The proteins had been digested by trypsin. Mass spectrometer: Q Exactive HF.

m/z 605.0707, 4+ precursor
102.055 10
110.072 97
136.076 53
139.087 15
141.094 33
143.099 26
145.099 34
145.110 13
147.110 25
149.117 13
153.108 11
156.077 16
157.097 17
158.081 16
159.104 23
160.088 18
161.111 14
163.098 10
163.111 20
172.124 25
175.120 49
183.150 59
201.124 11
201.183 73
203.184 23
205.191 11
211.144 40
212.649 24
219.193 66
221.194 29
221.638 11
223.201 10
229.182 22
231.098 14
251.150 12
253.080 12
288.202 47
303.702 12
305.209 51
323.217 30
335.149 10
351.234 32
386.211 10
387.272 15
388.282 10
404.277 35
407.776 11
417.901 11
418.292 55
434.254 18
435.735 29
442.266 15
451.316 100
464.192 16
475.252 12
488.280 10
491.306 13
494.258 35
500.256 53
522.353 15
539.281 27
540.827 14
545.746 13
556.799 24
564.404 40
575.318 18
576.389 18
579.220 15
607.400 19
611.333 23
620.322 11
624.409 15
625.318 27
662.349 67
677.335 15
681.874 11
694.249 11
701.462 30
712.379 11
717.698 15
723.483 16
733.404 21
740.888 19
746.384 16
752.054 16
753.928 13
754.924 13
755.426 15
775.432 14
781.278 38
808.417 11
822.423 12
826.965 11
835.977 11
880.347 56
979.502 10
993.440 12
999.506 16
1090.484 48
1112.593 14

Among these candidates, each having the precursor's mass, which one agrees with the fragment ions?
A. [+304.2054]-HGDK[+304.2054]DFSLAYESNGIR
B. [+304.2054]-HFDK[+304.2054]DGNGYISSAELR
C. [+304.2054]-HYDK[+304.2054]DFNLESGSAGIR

The answer is B. The counts of b and y ions that match are 5 for A, 9 for B and 4 for C.

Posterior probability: 0.99
Fragment ions: y1 (175.120) | y2 (288.202) | y4 (488.280) | y5 (575.318) | y6 (662.349) | y7 (775.432) | b1 (442.266) | b1^2 (221.638) | b5^3 (417.901) | y15-H2O^2 (979.502) | imm(E) (102.055) | imm(H) (110.072) | imm(Y) (136.076)
Probably mixed in: [+304.2054]-EEGLHELHIK[+304.2054] (3+), giving y1 (451.316) | y2 (564.404) | b3 (620.322) | y3 (701.462) | b4 (733.404) | b6 (999.506) | b7 (1112.593)